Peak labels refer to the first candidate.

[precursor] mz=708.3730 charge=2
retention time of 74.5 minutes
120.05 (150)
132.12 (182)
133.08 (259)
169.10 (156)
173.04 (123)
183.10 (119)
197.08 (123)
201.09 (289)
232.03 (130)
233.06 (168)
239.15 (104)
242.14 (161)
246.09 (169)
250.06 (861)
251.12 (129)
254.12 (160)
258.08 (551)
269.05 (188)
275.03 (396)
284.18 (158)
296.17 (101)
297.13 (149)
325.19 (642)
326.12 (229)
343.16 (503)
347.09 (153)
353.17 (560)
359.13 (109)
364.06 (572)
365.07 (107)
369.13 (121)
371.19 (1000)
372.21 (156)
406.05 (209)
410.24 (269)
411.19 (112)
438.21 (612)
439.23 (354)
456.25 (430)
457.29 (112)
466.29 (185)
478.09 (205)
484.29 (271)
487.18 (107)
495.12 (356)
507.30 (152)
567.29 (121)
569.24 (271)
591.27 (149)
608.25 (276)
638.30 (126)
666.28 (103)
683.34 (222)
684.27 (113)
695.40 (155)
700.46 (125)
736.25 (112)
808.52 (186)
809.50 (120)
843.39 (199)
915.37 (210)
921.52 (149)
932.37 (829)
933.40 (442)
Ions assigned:
ion	m/z
b(4)	371.19
y(2)	250.06
y(9)	932.37
y(3)	364.06
b(4)-H2O	353.17
a(4)	343.16
y(9) iso1	933.40
a(5)	456.25
y(4)	495.12
b(2)	201.09
y(5)	608.25
b(5)	484.29
y(9)-NH3	915.37
y(4)-NH3	478.09
b(9)	808.52
b(5)-H2O	466.29
b(4) iso1	372.21
y(3)-NH3	347.09
b(10)	921.52
y(2)-H2O	232.03
a(2)	173.04
b(9) iso1	809.50
b(2)-H2O	183.10
y(7)	736.25
y(3) iso1	365.07
b(3)-H2O	296.17
Candidate: ISLGLPVGAIMNC[Carbamidomethyl]A [firm]
Modified residues: carbamidomethylation on C13; Molecular formula: C61H106N16O18S2; Calculated monoisotopic mass: 1414.7312 Da; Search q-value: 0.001; Protein: Large ribosomal subunit protein uL14A (RPL23A, P0CX41); Taxon: Saccharomyces cerevisiae; Order not fixed by the main ion series: I1-S2, L3-G4, P6-V7, G8-A9, C13-A14

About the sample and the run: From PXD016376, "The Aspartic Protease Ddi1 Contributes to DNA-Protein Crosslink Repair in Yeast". The biological source of the sample is Saccharomyces cerevisiae. Chromatin pellets in 8 M urea, reduced/alkylated, Benzonase plus LysC then trypsin digestion, C18 desalting; 50 cm C18 nano-LC (nLC1000) on Orbitrap Fusion, HCD/EThcD fragmentation, ion-trap MS/MS, SILAC quantification. Recorded for this sample: material: chromatin fraction. The enzyme used for digestion was trypsin. Fragment spectra were generated by HCD and measured on Orbitrap Fusion. Fragment tolerance: 0.5 m/z.